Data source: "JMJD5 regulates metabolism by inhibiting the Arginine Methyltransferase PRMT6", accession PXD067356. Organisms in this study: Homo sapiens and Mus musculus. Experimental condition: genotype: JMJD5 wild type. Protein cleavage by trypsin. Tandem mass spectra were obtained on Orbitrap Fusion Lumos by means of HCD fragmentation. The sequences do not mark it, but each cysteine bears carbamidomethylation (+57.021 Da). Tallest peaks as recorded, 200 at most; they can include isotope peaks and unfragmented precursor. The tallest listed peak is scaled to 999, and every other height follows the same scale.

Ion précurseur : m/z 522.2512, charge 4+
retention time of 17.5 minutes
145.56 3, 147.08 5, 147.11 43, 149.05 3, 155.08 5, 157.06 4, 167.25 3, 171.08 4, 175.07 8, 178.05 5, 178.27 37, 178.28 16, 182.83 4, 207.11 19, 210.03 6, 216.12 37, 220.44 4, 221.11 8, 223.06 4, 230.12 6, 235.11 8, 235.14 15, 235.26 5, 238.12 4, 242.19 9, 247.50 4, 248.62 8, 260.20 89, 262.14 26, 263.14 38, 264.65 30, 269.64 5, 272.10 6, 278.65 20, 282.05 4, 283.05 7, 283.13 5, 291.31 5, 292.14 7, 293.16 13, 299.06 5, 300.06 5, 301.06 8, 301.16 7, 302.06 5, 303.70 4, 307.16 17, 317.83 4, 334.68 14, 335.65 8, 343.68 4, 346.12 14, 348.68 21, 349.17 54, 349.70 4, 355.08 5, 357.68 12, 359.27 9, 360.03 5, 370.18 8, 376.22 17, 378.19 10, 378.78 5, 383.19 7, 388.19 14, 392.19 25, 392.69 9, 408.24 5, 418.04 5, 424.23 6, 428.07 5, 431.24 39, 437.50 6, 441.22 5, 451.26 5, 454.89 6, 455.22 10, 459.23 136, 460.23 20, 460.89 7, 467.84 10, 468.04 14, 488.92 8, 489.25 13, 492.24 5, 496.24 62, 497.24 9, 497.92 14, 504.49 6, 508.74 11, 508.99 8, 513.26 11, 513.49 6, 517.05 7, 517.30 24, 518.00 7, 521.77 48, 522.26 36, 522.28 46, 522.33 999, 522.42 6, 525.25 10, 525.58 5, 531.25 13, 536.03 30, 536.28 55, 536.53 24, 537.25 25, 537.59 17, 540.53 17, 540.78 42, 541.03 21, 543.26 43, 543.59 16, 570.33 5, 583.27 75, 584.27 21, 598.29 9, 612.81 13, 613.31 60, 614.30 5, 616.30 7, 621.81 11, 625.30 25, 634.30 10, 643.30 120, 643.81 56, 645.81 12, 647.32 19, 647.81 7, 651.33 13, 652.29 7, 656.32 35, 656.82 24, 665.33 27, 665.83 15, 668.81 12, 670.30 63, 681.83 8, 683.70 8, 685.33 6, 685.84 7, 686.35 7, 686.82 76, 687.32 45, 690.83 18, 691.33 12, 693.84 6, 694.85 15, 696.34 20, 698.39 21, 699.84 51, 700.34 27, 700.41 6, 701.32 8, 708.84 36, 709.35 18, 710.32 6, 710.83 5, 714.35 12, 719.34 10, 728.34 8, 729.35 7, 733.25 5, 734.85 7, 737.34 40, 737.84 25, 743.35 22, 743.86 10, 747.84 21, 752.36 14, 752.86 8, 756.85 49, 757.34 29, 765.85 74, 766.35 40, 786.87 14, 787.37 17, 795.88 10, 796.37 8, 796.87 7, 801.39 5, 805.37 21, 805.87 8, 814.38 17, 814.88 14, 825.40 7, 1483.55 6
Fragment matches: [(147.11, "y1"), (262.14, "y2"), (349.17, "y3"), (496.24, "y4"), (248.62, "y4++"), (583.27, "y5"), (292.14, "y5++"), (670.30, "y6"), (335.65, "y6++"), (643.30, "y12++"), (686.82, "y13++"), (737.34, "y14++"), (765.85, "y15++"), (814.38, "y16++"), (543.26, "y16+++"), (301.16, "b3"), (388.19, "b4"), (459.23, "b5"), (230.12, "b5++"), (278.65, "b6++"), (613.31, "b7"), (307.16, "b7++"), (714.35, "b8"), (357.68, "b8++"), (801.39, "b9"), (621.81, "b13++"), (665.33, "b14++"), (708.84, "b15++"), (752.36, "b16++"), (795.88, "b17++"), (283.13, "y5-H2O++"), (652.29, "y6-H2O"), (634.30, "y12-H2O++"), (728.34, "y14-H2O++"), (756.85, "y15-H2O++"), (805.37, "y16-H2O++"), (370.18, "b4-H2O"), (441.22, "b5-H2O"), (221.11, "b5-H2O++"), (269.64, "b6-H2O++"), (696.34, "b8-H2O"), (348.68, "b8-H2O++"), (392.19, "b9-H2O++"), (612.81, "b13-H2O++"), (656.32, "b14-H2O++"), (699.84, "b15-H2O++"), (743.35, "b16-H2O++"), (786.87, "b17-H2O++"), (787.37, "b17-NH3++"), (431.24, "a5"), (518.00, "precursor-NH3++++"), (147.08, "internal SS-CO"), (155.08, "internal PG"), (157.06, "internal SS-H2O"), (175.07, "internal SS"), (207.11, "internal SF-CO"), (235.11, "internal SF"), (616.30, "internal PRTSSS"), (392.69, "b9-H2O++ isotope"), (460.23, "b5 isotope"), (497.24, "y4 isotope"), (543.59, "y16+++ isotope"), (584.27, "y5 isotope"), (614.30, "b7 isotope"), (643.81, "y12++ isotope"), (656.82, "b14-H2O++ isotope"), (665.83, "b14++ isotope"), (687.32, "y13++ isotope"), (700.34, "b15-H2O++ isotope"), (709.35, "b15++ isotope"), (737.84, "y14++ isotope"), (743.86, "b16-H2O++ isotope"), (752.86, "b16++ isotope"), (766.35, "y15++ isotope"), (796.37, "b17++ isotope"), (796.87, "b17++ 2nd isotope"), (805.87, "y16-H2O++ isotope"), (814.88, "y16++ isotope")]
Hits:
- GSRSAPGTSPRTSSSSSFSDK | 0.99
Modified residues: none | Chemical formula: C83H136N28O35 | Calculated monoisotopic mass: 2084.9723 Da | Error: +1.6 ppm | Cleavages seen: 15 of 20 | Taxon: Homo sapiens | Precursor neutral mass: 2084.976 Da